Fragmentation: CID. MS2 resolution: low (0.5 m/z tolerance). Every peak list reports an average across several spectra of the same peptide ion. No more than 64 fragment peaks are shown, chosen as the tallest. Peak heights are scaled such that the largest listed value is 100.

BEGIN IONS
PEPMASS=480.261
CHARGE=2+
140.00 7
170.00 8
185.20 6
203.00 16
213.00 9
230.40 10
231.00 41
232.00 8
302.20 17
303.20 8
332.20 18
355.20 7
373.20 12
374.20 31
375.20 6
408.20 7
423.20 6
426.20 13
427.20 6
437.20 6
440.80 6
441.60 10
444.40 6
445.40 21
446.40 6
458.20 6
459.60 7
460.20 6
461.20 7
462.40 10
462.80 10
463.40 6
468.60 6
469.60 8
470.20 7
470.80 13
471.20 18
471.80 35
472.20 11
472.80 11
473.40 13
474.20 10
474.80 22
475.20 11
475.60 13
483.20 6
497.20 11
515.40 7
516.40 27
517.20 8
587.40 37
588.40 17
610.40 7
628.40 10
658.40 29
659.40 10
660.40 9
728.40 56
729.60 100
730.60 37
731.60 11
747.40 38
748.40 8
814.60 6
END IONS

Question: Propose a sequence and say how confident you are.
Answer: TEAAAAIGQK 99%

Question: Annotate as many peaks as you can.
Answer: 332.20 is y3 +GQK, 445.40 is y4 +I, 516.40 is y5 +A, 587.40 is y6 +A, 658.40 is y7 +A, 729.60 is y8 +A, 231.00 is b2 +TE, 302.20 is b3 +A, 373.20 is b4 +A, 444.40 is b5 +A, 515.40 is b6 +A, 628.40 is b7 +I, 355.20 is b4-H2O, 426.20 is b5-H2O, 497.20 is b6-H2O, 610.40 is b7-H2O, 471.20 is precursor-H2O^2+, 446.40 is y4 M+1, 588.40 is y6 M+1, 659.40 is y7 M+1, 730.60 is y8 M+1